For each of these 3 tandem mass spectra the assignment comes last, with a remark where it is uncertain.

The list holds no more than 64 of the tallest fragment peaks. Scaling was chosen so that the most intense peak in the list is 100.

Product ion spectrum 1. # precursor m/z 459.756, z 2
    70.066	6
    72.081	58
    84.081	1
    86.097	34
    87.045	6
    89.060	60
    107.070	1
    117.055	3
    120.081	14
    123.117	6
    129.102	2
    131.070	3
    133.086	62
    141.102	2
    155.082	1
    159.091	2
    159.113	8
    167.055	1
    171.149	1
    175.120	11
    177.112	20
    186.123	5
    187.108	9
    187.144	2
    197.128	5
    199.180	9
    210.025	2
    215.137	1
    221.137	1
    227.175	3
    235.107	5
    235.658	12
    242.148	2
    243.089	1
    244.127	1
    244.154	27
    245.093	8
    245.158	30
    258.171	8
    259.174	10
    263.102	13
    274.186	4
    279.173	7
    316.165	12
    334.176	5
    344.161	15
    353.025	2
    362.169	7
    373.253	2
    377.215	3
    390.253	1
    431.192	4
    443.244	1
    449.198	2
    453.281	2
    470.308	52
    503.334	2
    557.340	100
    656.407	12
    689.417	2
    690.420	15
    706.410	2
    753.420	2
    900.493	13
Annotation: y1 at 175.120, y2 at 274.186, y3 at 373.253, y4 at 470.308, y4++ at 235.658, y5 at 557.340, y5++ at 279.173, y6 at 656.407, b2 at 263.102, b3 at 362.169, b4 at 449.198, y4-NH3 at 453.281, y7-H2O at 753.420, y7-H2O++ at 377.215, b2-H2O at 245.093, b3-H2O at 344.161, b4-H2O at 431.192, a2 at 235.107, a3 at 334.176, int VS-CO at 159.113, int VS at 187.108, int PV at 197.128, immonium P at 70.066, immonium V at 72.081, immonium F at 120.081
Sequences that fit:
* FS(fo)VSPVVR 0.65
* (fo)-FSVSPVVR 0.25
These differ only in where the modification sits.

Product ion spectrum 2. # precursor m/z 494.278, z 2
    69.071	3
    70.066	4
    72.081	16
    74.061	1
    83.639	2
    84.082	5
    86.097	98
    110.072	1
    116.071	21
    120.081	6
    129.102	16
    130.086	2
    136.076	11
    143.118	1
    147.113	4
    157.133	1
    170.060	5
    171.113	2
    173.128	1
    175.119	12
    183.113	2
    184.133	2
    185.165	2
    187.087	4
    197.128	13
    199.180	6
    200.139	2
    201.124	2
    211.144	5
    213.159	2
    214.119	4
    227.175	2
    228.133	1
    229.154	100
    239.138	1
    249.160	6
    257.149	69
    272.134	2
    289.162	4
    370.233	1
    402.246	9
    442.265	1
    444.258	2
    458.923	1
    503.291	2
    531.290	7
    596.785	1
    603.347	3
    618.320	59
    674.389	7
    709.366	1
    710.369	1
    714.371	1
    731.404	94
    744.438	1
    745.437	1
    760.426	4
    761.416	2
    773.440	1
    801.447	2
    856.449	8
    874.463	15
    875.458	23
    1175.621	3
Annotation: y1 at 175.119, y2 at 289.162, y3 at 402.246, y4 at 531.290, y5 at 618.320, y6 at 731.404, y7 at 874.463, b2 at 257.149, b3 at 370.233, y2-NH3 at 272.134, y6-NH3 at 714.371, y7-H2O at 856.449, b2-H2O at 239.138, a2 at 229.154, int IS-CO at 173.128, int IS-H2O at 183.113, int LN-CO at 200.139, int IS at 201.124, int LN at 228.133, immonium L/I at 86.097
Sequences that fit:
* IE(me)ISELNR 0.90

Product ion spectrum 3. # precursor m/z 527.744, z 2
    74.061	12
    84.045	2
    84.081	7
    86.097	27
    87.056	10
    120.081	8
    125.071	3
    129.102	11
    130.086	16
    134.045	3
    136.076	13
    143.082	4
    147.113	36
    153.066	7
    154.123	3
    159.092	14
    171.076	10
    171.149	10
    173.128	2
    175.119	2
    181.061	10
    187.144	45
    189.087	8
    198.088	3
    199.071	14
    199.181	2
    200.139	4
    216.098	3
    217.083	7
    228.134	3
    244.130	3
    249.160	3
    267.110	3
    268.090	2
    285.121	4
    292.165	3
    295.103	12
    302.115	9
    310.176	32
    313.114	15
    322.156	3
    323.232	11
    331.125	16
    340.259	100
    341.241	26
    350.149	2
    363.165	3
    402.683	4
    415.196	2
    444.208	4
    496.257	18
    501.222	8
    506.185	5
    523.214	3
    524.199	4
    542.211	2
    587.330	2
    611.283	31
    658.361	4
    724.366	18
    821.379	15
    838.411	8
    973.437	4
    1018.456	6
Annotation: y1 at 147.113, y2 at 310.176, y3 at 496.257, y4 at 611.283, y5 at 724.366, y6 at 838.411, b2 at 217.083, b3 at 331.125, b4 at 444.208, y1-H2O at 129.102, y1-NH3 at 130.086, y2-H2O at 292.165, y6-NH3 at 821.379, b2-H2O at 199.071, b3-H2O at 313.114, b5-NH3 at 542.211, a2 at 189.087, int TN-H2O at 198.088, int NL-CO at 200.139, int TN at 216.098, int NL at 228.134, int DW at 302.115, int WY-CO at 322.156, int WY at 350.149, int LDW at 415.196, immonium T at 74.061, immonium K-NH3 at 84.081, immonium L/I at 86.097, immonium N at 87.056, immonium Y at 136.076, immonium W at 159.092
Sequences that fit:
* (fo)-STNLDWYK 0.85

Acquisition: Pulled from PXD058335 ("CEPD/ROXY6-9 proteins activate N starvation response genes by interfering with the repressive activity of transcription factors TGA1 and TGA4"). The sample was taken from Arabidopsis thaliana. Digest: trypsin. Spectra were acquired on Q Exactive HF. Fragments with a clear isotope pattern were recalculated as singly charged ions.